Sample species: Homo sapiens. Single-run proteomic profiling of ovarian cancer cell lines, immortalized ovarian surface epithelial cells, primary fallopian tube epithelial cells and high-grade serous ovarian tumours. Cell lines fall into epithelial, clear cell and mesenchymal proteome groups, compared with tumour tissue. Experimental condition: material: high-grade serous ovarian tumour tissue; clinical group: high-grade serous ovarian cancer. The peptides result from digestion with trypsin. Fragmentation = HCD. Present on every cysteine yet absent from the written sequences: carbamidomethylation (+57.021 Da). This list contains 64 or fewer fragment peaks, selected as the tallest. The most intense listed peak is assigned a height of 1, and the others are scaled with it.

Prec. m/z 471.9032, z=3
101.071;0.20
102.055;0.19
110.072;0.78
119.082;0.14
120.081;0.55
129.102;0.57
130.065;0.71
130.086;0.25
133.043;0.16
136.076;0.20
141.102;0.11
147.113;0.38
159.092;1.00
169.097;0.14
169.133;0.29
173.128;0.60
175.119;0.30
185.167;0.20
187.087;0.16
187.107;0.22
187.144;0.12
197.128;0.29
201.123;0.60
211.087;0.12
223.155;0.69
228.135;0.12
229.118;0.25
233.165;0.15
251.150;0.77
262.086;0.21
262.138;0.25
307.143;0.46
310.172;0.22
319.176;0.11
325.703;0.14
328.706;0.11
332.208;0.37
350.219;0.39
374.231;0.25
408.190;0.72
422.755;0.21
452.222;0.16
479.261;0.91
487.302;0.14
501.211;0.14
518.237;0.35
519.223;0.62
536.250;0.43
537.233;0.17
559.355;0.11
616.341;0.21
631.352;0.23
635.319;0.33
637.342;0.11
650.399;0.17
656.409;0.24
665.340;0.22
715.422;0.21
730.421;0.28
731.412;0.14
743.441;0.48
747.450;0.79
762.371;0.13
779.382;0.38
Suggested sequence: HIVEWNVQTCK, secure
Modifications: only the fixed ones
Elemental formula: C62H96N18O18S
Theoretical neutral mass: 1412.6871 Da
Precursor error: +0.5 ppm
Bonds covered: 9 of 10
Measured neutral mass: 1412.688 Da
Order not shown by the fragments: H1-I2
Fragment annotation:
- 147.113: y1
- 307.143: y2
- 408.190: y3
- 536.250: y4
- 635.319: y5
- 251.150: b2
- 350.219: b3
- 479.261: b4
- 665.340: b5
- 779.382: b6
- 129.102: y1-H2O
- 130.086: y1-NH3
- 518.237: y4-H2O
- 519.223: y4-NH3
- 332.208: b3-H2O
- 223.155: a2
- 637.342: a5
- 201.123: internal-VE-CO
- 228.135: internal-VQ
- 229.118: internal-VE
- 262.086: internal-TC
- 101.071: imm. Q
- 102.055: imm. E
- 110.072: imm. H
- 133.043: imm. C(cam)
- 159.092: imm. W